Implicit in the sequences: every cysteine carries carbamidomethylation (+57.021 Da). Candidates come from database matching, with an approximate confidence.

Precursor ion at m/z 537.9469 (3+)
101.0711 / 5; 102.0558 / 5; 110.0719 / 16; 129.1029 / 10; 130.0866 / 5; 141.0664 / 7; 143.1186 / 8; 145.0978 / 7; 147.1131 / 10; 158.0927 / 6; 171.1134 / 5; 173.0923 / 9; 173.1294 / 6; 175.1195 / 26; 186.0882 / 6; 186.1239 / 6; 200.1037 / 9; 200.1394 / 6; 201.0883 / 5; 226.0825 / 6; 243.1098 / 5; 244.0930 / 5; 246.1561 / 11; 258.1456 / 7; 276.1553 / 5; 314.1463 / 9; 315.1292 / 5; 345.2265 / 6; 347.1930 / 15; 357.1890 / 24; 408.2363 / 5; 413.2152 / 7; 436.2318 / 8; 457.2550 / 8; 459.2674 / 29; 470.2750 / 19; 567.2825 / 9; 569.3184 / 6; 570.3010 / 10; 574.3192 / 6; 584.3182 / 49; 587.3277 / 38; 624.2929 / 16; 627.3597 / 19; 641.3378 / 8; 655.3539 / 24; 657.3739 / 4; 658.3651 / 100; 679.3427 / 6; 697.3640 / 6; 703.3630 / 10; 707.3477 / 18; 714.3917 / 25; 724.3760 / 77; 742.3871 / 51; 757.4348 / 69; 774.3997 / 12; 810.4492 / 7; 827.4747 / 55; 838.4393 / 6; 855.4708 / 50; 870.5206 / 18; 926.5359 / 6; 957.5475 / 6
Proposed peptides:
- ANIHMGITAENIAEK: 0.90
Mods: none | Elemental formula: C68H114N20O23S | Theoretical neutral mass: 1610.8086 Da | Precursor error: +6.3 ppm | Bonds covered: 9 of 14 | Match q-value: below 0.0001 | Precursor neutral mass: 1610.819 Da | Residues the ladder does not order: A1-N2, I3-H4, M5-G6, I7-T8, N11-I12
Fragment ions:
- 102.0558: imm. E
- 110.0719: imm. H
- 129.1029: y1-H2O
- 130.0866: y1-NH3
- 147.1131: y1
- 158.0927: a2
- 186.0882: b2
- 258.1456: y2-H2O
- 276.1553: y2
- 347.1930: y3
- 408.2363: a4
- 436.2318: b4
- 574.3192: y5
- 624.2929: b6
- 703.3630: y6
- 774.3997: y7
Another precursor seems to contribute: RAELNASLVAQNVAR [z=3] - y1 175.1195, y2 246.1561, y3 345.2265, b3 357.1890, y4 459.2674, b4 470.2750, b5 584.3182, y5 587.3277, b6 655.3539, y6 658.3651, b7 742.3871, y7 757.4348, b8 855.4708, y8 870.5206, y9 957.5475

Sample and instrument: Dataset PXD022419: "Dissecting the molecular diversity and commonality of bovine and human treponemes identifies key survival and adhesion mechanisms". Conditions of this sample: material: cell pellet. The proteins had been digested by trypsin. Spectra were acquired on Q Exactive.